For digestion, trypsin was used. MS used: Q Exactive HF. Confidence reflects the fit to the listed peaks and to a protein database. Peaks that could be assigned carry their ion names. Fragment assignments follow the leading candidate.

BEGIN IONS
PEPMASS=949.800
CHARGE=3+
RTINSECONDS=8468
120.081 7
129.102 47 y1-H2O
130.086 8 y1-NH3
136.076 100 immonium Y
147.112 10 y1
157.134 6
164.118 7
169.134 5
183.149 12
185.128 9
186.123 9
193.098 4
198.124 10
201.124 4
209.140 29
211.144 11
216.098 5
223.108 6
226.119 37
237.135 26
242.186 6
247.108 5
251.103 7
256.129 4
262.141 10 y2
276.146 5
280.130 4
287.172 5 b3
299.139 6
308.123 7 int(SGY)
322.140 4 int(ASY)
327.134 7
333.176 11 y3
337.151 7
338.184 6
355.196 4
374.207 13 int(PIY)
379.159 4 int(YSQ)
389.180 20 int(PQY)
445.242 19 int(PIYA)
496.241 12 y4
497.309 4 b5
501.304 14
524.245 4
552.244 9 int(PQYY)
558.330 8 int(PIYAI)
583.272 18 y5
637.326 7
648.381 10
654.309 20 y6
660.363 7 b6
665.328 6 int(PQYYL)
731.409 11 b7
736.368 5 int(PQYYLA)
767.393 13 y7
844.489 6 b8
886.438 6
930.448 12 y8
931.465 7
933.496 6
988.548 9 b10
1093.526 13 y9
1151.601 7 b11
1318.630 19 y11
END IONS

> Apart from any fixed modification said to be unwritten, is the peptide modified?
No, there is none to report.

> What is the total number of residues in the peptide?
It has 25 residues.

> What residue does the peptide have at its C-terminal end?
K (lysine).

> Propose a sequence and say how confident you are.
TGKPIYAISGYYSQPQYYLASYADK (prob. 99%)

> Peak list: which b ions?
b3, b5, b6, b7, b8, b10 and b11.

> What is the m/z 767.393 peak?
The m/z 767.393 peak is y7, meaning the last 7 residues (LASYADK), charge 1+.

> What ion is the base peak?
The ion observed at m/z 136.076 is immonium Y. It represents the immonium ion of tyrosine.

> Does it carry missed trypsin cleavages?
The peptide contains none.